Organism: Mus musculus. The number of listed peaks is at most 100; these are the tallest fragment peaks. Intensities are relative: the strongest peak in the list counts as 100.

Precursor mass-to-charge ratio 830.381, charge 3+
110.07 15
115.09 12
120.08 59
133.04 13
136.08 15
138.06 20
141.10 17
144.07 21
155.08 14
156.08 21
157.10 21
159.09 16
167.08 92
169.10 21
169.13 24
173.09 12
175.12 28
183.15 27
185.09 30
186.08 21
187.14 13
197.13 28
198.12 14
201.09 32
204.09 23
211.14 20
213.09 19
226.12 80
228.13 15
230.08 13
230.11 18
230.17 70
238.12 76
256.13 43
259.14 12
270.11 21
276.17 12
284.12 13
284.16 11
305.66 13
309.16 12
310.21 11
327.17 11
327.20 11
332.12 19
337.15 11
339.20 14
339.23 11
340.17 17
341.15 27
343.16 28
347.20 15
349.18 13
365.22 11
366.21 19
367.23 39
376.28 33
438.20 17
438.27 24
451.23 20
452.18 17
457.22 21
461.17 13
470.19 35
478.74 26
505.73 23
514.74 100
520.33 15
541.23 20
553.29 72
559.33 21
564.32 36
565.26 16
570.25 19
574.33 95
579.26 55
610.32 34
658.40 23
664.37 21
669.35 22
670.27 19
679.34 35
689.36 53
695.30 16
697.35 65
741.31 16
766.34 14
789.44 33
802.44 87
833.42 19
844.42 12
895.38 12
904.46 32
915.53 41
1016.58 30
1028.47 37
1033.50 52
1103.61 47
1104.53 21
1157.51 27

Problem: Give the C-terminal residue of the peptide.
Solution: Arginine, written R.

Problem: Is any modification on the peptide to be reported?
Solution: Yes, the peptide is modified: a TMT 6/10/11-plex tag on the N-terminus and phosphorylation on S7.

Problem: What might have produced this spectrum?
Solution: [+229.1629]-HADGSFS[+79.9663]DEMSTILDNLATR
Estimated confidence: high

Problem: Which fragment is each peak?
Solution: 514.74 (b8-H3PO4++); 574.33 (y5); 802.44 (y7); 553.29 (b3); 230.17 (intact tag); 697.35 (b5); 120.08 (imm(F)); 579.26 (b9-H3PO4++); 689.36 (y6); 1103.61 (y10); 915.53 (y8); 367.23 (b1); 1028.47 (b8-H3PO4); 679.34 (b5-H2O); 610.32 (b4); 1016.58 (y9); 343.16 (internal LDN); 175.12 (y1); 1157.51 (b9-H3PO4); 438.27 (b2); 669.35 (a5); 457.22 (b7-H3PO4++); 340.17 (b5-H2O++); 110.07 (imm(H)); 347.20 (y3); 349.18 (b5++); 305.66 (b4++); 844.42 (b6); 259.14 (y2-NH3); 276.17 (y2); 339.23 (a1)

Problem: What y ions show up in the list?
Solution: y1, y2, y3, y5, y6, y7, y8, y9 and y10.

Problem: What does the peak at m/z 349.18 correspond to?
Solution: You are looking at b5++ at m/z 349.18, which corresponds to the first 5 residues (HADGS), charge 2+.

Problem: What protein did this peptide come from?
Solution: Pro-glucagon (Gcg, P55095), residues 146 to 165.

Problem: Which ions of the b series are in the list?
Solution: b1, b2, b3, b4, b5 and b6.